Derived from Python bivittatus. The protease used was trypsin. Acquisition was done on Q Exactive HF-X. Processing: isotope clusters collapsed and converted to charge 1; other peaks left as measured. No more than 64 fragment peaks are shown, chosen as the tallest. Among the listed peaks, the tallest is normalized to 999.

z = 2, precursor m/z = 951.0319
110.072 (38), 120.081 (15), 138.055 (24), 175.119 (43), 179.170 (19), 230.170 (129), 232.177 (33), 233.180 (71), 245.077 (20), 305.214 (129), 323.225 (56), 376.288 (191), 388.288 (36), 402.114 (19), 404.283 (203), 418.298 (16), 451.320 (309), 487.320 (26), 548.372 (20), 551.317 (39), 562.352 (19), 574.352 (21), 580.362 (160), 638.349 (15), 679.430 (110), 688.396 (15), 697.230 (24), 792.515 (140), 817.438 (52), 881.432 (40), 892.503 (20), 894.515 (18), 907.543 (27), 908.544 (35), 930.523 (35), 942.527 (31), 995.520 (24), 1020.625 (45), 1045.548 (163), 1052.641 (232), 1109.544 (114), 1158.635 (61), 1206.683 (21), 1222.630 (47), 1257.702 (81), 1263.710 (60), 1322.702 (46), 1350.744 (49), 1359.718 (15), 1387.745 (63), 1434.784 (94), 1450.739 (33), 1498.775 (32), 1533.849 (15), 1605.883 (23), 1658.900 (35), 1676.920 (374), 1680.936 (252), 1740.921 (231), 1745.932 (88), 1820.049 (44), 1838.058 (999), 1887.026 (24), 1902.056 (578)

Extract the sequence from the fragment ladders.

Precursor at m/z 951.0319 and 2+, hence neutral mass 1900.049 Da.

The y ladder begins at 19.018 (water plus a proton) and is read from the C-terminus:
y1 451.320: +432.302 = K(+304.21)
y2 580.362: +129.042 = E
y3 679.430: +99.068 = V
y4 792.515: +113.085 = L/I
y5 907.543: +115.028 = D
y6 1020.625: +113.082 = L/I
y8 1206.683: +186.058 = a gap consistent with A + D, or E + G
y9 1263.710: +57.027 = G
y10 1350.744: +87.034 = S
What remains between the final y ion and the whole peptide (MH+)? 550.31 = a gap consistent with M(+15.99) + V, after taking off the terminal +304.21

For the b series, read from the N-terminus and start from a proton (1.007):
b1 404.283: +403.276 = V with the terminal +304.21
b2 551.317: +147.034 = M(+15.99)
b3 638.349: +87.032 = S
b? 881.432: +243.083 = a gap consistent with D + Q, or E + N, or G + W
b? 1109.544: +228.112 = a gap consistent with D + L/I, or E + V, or M + P
b? 1222.630: +113.086 = L/I
b? 1450.739: +228.109 = a gap consistent with D + L/I, or E + V, or M + P
Remainder from the last b ion to MH+ minus water: 432.31 = K(+304.21)

Sequence with mass gaps: [+304.2071]-VM[+15.9949]SG[gap 186.058]LDLVEK[+304.2071]. Read L as L or I.

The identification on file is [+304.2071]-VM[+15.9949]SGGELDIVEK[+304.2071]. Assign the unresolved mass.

- GE: calculated 186.064, observed 186.058
The peptide's calculated mass is 1900.047 Da.

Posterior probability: 0.99
Identified fragments: 305.214 = cleaved tag; 376.288 = a1; 404.283 = b1; 451.320 = y1; 487.320 = b2-CH4SO; 551.317 = b2; 562.352 = y2-H2O; 574.352 = b3-CH4SO; 580.362 = y2; 638.349 = b3; 679.430 = y3; 688.396 = b5-CH4SO; 792.515 = y4; 817.438 = b6-CH4SO; 881.432 = b6; 907.543 = y5; 930.523 = b7-CH4SO; 1020.625 = y6; 1045.548 = b8-CH4SO; 1109.544 = b8; 1158.635 = b9-CH4SO; 1206.683 = y8; 1222.630 = b9; 1257.702 = b10-CH4SO; 1263.710 = y9; 1350.744 = y10; 1450.739 = b11